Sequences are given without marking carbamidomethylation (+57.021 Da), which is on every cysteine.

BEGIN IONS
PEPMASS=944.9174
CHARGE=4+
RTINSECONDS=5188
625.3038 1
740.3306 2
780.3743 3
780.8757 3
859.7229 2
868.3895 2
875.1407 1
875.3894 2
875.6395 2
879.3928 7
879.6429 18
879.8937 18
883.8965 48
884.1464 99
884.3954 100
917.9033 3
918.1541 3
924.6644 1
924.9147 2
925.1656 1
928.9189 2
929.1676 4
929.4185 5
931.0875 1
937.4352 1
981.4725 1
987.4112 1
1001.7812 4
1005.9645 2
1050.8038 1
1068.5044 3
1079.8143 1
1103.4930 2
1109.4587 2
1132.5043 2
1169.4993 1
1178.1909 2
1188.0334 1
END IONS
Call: M[Oxidation]PHSASFPDVDTTSNYHAQDYGSALSLQDHESPR 0.90
Formula: C160H234N46O59S
Calculated monoisotopic mass: 3775.6445 Da
Explained intensity: 80%
Bonds covered: 17 of 33
Organism: Mus musculus
Precursor neutral mass: 3775.640 Da
Residues the ladder does not order: M1-P2, P8-D9, V10-D11, S14-Y16, A18-D20, Y21-L25, H30-R34
Explained peaks: 625.3038 is y5+, 740.3306 is y6+, 868.3895 is y7+, 981.4725 is y8+, 1068.5044 is y9+, 780.3743 is y14++, 937.4352 is y17++, 1005.9645 is y18++, 1188.0334 is y21++, 859.7229 is y23+++, 931.0875 is y25+++, 1001.7812 is y27+++, 1050.8038 is y28+++, 1079.8143 is y29+++, 1103.4930 is y30+++, 1132.5043 is y31+++, 1178.1909 is y32+++, 883.8965 is y32++++, 1109.4587 is b20++, 928.9189 is y17-NH3++, 780.8757 is y14++ M+1, 884.1464 is y32++++ M+1, 884.3954 is y32++++ M+2

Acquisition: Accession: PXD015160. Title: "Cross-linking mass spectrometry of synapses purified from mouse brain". Species sampled: Mus musculus. The sample: material: hippocampal synaptosomes; treatment: DSSO cross-linking. The proteins were cleaved with trypsin. These are CID spectra acquired on LTQ Orbitrap.